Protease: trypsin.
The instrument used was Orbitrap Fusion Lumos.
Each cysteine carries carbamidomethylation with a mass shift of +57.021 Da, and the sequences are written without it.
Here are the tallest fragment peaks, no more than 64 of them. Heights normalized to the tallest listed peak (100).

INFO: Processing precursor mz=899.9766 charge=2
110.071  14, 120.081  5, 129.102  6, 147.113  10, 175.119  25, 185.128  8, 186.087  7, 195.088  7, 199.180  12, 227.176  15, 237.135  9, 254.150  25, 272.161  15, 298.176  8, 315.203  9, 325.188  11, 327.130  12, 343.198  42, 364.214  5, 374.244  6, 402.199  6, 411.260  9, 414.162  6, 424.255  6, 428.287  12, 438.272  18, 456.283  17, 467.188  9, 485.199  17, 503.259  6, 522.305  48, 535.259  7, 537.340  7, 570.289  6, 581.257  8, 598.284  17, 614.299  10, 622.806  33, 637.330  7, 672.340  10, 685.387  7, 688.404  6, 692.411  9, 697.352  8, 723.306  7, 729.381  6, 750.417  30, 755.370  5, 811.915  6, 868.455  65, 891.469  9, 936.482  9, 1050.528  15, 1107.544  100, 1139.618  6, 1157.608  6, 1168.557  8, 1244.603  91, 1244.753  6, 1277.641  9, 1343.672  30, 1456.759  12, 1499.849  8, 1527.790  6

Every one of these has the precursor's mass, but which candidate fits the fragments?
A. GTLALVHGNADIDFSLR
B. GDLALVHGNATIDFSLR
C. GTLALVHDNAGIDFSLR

Choose A, GTLALVHGNADIDFSLR.

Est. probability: 0.99
Fragment matches: y1 at 175.119, y4 at 522.305, y5 at 637.330, y6 at 750.417, y8 at 936.482, y9 at 1050.528, y10 at 1107.544, y11 at 1244.603, y11²⁺ at 622.806, y12 at 1343.672, y12²⁺ at 672.340, y13 at 1456.759, y14 at 1527.790, b3 at 272.161, b4 at 343.198, b5 at 456.283, b7 at 692.411, b13 at 1277.641, b3-H2O at 254.150, b4-H2O at 325.188, b5-H2O at 438.272, b6-H2O at 537.340, a4 at 315.203, a5 at 428.287, parent-NH3²⁺ at 891.469, LA internal at 185.128, NA internal at 186.087, HG internal at 195.088, VH internal at 237.135, imm. H at 110.071, imm. F at 120.081